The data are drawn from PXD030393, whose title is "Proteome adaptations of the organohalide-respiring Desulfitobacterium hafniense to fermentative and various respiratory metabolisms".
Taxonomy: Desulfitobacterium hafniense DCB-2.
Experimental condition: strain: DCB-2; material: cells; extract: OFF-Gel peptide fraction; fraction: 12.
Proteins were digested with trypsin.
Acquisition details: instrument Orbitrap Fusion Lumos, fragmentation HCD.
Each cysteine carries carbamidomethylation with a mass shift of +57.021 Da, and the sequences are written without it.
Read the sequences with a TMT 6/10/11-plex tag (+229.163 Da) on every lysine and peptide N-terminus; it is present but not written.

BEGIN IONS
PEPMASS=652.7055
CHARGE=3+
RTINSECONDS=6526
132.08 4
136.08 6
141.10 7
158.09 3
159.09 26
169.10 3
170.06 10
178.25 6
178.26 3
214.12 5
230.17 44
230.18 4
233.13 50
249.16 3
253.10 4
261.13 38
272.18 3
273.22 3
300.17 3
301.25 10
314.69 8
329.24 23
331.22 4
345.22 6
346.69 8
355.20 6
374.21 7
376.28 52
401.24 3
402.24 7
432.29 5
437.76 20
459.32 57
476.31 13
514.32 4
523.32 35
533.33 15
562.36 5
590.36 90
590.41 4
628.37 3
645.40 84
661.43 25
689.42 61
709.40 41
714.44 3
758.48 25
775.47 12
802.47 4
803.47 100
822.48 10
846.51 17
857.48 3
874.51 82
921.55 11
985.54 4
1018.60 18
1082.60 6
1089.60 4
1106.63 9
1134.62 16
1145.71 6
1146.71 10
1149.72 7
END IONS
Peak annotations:
* 376.28 = y1
* 523.32 = y2
* 709.40 = y3
* 355.20 = y3^2
* 822.48 = y4
* 985.54 = y5
* 1082.60 = y6
* 329.24 = b1
* 476.31 = b2
* 533.33 = b3
* 590.36 = b4
* 689.42 = b5
* 803.47 = b6
* 874.51 = b7
* 1134.62 = b9
* 459.32 = y2-64
* 645.40 = y3-64
* 346.69 = y3-17^2
* 758.48 = y4-64
* 921.55 = y5-64
* 1018.60 = y6-64
* 857.48 = b7-17
* 301.25 = a1
* 562.36 = a4
* 661.43 = a5
* 775.47 = a6
* 846.51 = a7
* 1106.63 = a9
* 141.10 = internal AP-28
* 169.10 = internal AP
* 214.12 = internal VN
* 233.13 = internal PY-28
* 261.13 = internal PY
* 272.18 = internal IW-28
* 300.17 = internal IW
* 374.21 = internal PYI
* 136.08 = immonium Y
* 159.09 = immonium W
* 230.17 = cleaved tag
Rank 1: VFGGVNAPYIWM[Oxidation]K (confidence 99%)
Modifications: oxidation on M12 | Molecular formula: C88[13C]8H144N18[15N]2O21S | Monoisotopic mass: 1955.0745 Da | Mass error: +10.3 ppm | Explained intensity: 88% | Bond coverage: 12 of 12 | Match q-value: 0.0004 | Source protein: LL-diaminopimelate aminotransferase (dapL, Q18T09) | Measured neutral mass: 1955.095 Da